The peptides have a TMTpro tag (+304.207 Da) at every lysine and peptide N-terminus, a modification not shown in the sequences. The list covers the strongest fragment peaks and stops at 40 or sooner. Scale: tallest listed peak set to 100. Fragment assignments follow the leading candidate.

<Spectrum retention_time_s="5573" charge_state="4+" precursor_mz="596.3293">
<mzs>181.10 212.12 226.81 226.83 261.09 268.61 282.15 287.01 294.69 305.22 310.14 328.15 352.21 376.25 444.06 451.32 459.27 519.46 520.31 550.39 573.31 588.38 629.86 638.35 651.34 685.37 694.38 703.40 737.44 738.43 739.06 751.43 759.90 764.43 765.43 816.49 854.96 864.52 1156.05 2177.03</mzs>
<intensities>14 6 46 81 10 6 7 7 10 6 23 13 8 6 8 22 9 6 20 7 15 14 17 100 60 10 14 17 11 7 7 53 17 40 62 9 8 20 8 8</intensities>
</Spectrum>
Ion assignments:
261.09,int. ME
294.69,y2(2+)
305.22,whole tag
352.21,y3(2+)
376.25,b1
451.32,y1
459.27,y5(2+)
573.31,y7(2+)
588.38,y2
629.86,y8(2+)
638.35,b3
685.37,y9-18(2+)
694.38,y9(2+)
703.40,y3
751.43,b4
759.90,y10(2+)
816.49,y4
864.52,b5
Possible sequences:
* AFDIIMELNNTLDHK: very strong
Chemical formula: C94[13C]14H174N22[15N]4O31S | Theoretical neutral mass: 2381.2910 Da | Error: -1.2 ppm | Explained intensity: 44% | Cleavages seen: 12 of 14 | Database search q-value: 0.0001 | Protein match: Flagellar secretion chaperone FliS (fliS, Q6MQ70) | Position in protein: 56-70 | Neutral mass: 2381.288 Da | Order taken from the database: F2-D3

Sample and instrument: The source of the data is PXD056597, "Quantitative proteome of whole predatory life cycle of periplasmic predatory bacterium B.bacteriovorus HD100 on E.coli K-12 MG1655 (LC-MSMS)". Sample species: Bdellovibrio bacteriovorus HD100. Conditions of this sample: strain: HD100 and K-12 MG1655; material: cell pellet; genotype: wild type; medium: Ca/HEPES buffer. The sample was digested using trypsin. What were the spectra measured on? Orbitrap Fusion Lumos.